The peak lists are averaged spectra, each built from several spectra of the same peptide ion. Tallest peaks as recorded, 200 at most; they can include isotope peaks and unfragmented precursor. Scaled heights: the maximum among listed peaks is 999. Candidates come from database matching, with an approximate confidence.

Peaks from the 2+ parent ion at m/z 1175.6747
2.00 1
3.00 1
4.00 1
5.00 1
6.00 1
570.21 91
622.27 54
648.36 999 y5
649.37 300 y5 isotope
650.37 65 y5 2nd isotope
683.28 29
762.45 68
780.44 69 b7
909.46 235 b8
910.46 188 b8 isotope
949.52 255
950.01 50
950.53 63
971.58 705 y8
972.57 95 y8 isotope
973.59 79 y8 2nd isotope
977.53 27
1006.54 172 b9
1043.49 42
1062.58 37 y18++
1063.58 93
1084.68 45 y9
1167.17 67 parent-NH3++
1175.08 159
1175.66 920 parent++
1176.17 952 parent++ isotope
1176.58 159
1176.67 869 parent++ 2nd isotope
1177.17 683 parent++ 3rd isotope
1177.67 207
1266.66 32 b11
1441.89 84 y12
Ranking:
1. LIINPDNEPFLLPIIPQIYK (confidence 90%)
Elemental formula: C114H180N24O29 | Explained intensity: 84% | Bond coverage: 7 of 19 | Order not fixed by the main ion series: I3-N7, F10-L11, P13-I15, P16-K20

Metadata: Derived from Zea mays. Fragmentation = CID.